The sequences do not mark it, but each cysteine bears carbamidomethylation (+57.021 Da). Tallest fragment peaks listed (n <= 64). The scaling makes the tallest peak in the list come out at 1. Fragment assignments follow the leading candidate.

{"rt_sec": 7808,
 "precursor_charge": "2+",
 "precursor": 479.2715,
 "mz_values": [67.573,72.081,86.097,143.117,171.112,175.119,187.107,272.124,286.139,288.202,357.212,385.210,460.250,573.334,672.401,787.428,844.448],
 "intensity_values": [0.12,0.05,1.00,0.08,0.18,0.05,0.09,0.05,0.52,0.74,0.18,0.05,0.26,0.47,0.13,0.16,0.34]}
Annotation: 175.119 y1 +R; 288.202 y2 +I; 460.250 y4 +GD; 573.334 y5 +L; 672.401 y6 +V; 787.428 y7 +D; 844.448 y8 +G; 171.112 b2 +LG; 286.139 b3 +D; 385.210 b4 +V; 143.117 a2; 357.212 a4; 272.124 int GDV; 72.081 immonium V; 86.097 immonium L/I
Assignment: LGDVLGDIR
Certainty: 0.99
Lower-ranked matches: -
Mods: none
Monoisotopic mass: 956.5291 Da
Share of listed intensity explained: 95%
Backbone bonds with an ion: 7 of 8
Protein match: Acetyltransferase component of pyruvate dehydrogenase complex (aceF, Q88QZ6)
Position in protein: 534-542
Organism: Pseudomonas putida
Observed mass: 956.528 Da
Stretches of unproven order: G6-D7

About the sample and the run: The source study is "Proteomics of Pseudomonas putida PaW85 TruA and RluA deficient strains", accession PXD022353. Taxon: Pseudomonas putida KT2440. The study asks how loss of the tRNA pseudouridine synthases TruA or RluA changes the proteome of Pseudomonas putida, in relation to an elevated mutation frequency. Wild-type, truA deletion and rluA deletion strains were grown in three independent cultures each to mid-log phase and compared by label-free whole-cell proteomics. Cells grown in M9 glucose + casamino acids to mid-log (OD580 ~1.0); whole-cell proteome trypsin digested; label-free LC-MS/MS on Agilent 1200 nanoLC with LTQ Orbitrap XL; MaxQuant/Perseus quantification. Digestion: trypsin. Analysis was carried out on LTQ Orbitrap XL.